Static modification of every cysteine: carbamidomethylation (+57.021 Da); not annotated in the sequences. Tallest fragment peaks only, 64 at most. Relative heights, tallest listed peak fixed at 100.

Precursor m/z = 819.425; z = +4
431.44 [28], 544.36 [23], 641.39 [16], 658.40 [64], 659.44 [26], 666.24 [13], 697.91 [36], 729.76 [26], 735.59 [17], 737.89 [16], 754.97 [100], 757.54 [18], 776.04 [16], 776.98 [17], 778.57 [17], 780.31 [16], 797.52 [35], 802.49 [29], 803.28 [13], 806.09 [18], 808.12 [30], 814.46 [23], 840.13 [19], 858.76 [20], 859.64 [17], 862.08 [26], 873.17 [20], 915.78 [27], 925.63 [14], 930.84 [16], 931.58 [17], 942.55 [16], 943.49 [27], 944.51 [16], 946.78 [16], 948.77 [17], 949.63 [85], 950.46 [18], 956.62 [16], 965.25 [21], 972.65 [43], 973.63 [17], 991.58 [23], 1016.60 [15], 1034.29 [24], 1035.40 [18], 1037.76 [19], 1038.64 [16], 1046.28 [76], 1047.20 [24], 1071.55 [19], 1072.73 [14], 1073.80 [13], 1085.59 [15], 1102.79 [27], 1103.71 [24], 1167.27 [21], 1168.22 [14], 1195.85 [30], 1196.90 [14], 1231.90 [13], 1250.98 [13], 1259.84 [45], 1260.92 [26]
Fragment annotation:
* 544.36 = y4
* 641.39 = y5-NH3
* 658.40 = y5
* 659.44 = y5+i
* 737.89 = b13^2
* 757.54 = y6
* 802.49 = b14^2
* 814.46 = y7
* 915.78 = b16^2
* 942.55 = y9
* 949.63 = y25^3
* 965.25 = y17^2
* 972.65 = b17^2
* 1046.28 = b18^2
* 1071.55 = y10
* 1072.73 = y10+i
* 1085.59 = b10
* 1102.79 = b19^2
* 1167.27 = b20^2
* 1195.85 = b21^2
* 1259.84 = b23^2
Best hit: ILDSNKN(+0.98)GEINFQELINFIEGAGVNLQQR
Estimated probability: 65%
Other contenders: ILDSN(+0.98)KNGEINFQELINFIEGAGVNLQQR - 10%; ILDSNKNGEIN(+0.98)FQELINFIEGAGVNLQQR - 5%
From protein: EF-hand domain-containing protein (A0A8W8MDN1)
Location: 280-308
Species: Magallana gigas
Measured neutral mass: 3273.671 Da

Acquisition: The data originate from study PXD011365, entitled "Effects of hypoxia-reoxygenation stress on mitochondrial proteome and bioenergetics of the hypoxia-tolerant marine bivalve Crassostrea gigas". Sample origin: Magallana gigas. Conditions of this sample: material: gill mitochondria; extract: phosphoprotein-enriched mitochondrial proteins. Digestion enzyme: trypsin. Fragment tolerance: 0.5 m/z.